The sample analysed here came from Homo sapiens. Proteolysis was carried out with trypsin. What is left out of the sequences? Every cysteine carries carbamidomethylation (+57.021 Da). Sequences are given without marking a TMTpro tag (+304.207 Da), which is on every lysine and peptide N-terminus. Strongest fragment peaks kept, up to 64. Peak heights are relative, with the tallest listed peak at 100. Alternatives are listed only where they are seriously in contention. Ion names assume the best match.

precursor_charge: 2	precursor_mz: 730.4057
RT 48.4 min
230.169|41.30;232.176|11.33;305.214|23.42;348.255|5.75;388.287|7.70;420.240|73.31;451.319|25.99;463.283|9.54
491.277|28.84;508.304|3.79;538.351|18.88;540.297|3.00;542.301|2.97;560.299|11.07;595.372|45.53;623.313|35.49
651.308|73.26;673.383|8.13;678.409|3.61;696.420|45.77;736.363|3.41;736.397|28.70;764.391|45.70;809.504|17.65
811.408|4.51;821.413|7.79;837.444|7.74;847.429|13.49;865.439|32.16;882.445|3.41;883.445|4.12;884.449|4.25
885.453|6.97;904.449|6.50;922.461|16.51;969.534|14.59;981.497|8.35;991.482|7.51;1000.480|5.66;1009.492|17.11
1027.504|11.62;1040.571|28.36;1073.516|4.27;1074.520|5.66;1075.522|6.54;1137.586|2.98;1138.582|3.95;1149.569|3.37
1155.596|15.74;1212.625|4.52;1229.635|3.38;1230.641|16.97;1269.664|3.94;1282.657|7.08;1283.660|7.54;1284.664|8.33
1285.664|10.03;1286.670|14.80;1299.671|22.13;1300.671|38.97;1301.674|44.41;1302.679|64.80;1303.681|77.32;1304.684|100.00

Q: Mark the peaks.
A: 451.319 = y1 | 538.351 = y2 | 595.372 = y3 | 696.420 = y4 | 809.504 = y5 | 969.534 = y6 | 1040.571 = y7 | 420.240 = b1 | 491.277 = b2 | 651.308 = b3 | 764.391 = b4 | 865.439 = b5 | 922.461 = b6 | 1009.492 = b7 | 678.409 = y4-H2O | 847.429 = b5-H2O | 904.449 = b6-H2O | 991.482 = b7-H2O | 463.283 = a2 | 623.313 = a3 | 736.397 = a4 | 837.444 = a5 | 981.497 = a7 | 305.214 = intact tag

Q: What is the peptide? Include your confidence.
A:
1. DACLTGSK, 99%

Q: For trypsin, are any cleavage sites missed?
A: The peptide contains none.

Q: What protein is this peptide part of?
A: Follistatin-related protein 1 (FSTL1, Q12841), residues 82 to 89.

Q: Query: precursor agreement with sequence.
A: Theoretical m/z 730.4072; mass error -2.0 ppm.